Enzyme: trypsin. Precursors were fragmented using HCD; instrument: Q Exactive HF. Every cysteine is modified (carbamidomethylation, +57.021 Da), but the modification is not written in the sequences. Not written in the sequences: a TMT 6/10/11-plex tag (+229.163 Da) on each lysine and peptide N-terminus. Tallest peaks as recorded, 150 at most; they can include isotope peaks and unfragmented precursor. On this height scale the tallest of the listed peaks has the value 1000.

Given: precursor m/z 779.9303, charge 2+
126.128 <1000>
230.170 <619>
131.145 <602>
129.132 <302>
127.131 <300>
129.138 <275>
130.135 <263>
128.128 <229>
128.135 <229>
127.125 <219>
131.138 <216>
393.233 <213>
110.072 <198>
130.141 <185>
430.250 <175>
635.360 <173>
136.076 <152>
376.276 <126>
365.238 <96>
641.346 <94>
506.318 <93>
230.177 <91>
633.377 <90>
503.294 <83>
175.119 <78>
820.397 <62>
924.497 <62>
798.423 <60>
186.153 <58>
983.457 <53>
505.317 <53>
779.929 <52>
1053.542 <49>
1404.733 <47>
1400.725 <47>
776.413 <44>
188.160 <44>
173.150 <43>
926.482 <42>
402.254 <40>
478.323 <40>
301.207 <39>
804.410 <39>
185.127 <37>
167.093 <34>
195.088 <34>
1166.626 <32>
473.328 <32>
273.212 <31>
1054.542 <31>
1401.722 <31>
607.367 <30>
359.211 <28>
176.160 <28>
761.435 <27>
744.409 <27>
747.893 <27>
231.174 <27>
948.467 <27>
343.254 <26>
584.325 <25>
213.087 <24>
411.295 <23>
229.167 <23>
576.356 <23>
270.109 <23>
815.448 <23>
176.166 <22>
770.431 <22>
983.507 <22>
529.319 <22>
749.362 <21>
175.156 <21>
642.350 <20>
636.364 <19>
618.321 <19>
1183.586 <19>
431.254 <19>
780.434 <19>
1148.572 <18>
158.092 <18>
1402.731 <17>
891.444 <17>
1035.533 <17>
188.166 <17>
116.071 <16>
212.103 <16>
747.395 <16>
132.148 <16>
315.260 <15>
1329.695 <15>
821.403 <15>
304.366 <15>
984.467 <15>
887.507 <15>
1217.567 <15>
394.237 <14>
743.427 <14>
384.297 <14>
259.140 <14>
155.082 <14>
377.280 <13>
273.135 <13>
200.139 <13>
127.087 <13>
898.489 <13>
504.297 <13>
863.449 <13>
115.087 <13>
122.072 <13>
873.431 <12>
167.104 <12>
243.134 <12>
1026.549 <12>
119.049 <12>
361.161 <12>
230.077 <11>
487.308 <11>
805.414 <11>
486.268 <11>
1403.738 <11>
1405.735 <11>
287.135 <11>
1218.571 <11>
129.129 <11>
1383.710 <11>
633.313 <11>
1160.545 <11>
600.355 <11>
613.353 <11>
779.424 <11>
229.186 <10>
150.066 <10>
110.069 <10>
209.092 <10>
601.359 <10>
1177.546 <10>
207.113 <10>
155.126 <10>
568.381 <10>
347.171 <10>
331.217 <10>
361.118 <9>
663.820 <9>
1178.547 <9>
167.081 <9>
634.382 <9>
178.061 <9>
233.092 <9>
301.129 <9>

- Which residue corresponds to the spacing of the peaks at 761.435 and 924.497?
  Here the gap is 163.062, a match for tyrosine (Y) with its residue mass of 163.063.

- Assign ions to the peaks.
  126.128 (reporter), 127.125 (reporter), 127.131 (reporter), 128.128 (reporter), 128.135 (reporter), 129.129 (reporter), 129.132 (reporter), 129.138 (reporter), 130.135 (reporter), 130.141 (reporter), 131.138 (reporter), 131.145 (reporter), 132.148 (reporter isotope), 136.076 (imm Y), 230.170 (intact tag), 231.174 (intact tag isotope), 365.238 (a1), 376.276 (y1), 377.280 (y1 isotope), 393.233 (b1), 394.237 (b1 isotope), 478.323 (a2), 487.308 (y2-H2O), 505.317 (y2), 506.318 (b2), 576.356 (y3), 607.367 (a3), 633.377 (y4), 634.382 (y4 isotope), 635.360 (b3), 636.364 (b3 isotope), 743.427 (y5-H2O), 744.409 (y5-NH3), 761.435 (y5), 770.431 (a4), 779.929 (p++), 780.434 (p++ isotope), 798.423 (b4), 898.489 (a5), 924.497 (y6), 926.482 (b5), 983.507 (b6), 1035.533 (y7-H2O), 1053.542 (y7), 1054.542 (y7 isotope), 1166.626 (y8), 1183.586 (b8)

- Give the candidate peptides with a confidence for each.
  * YIEYQGAEK, probability 99%

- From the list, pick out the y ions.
  y1, y2, y3, y4, y5, y6, y7 and y8.

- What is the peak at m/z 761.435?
  The peak at m/z 761.435 belongs to y5, i.e. the last 5 residues (QGAEK), charge 1+.

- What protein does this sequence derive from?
  Solute carrier family 12 member 6 (SLC12A6, Q9UHW9), residues 716 to 724; it is shared, with other genes numbering 1.

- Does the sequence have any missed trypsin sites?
  Zero.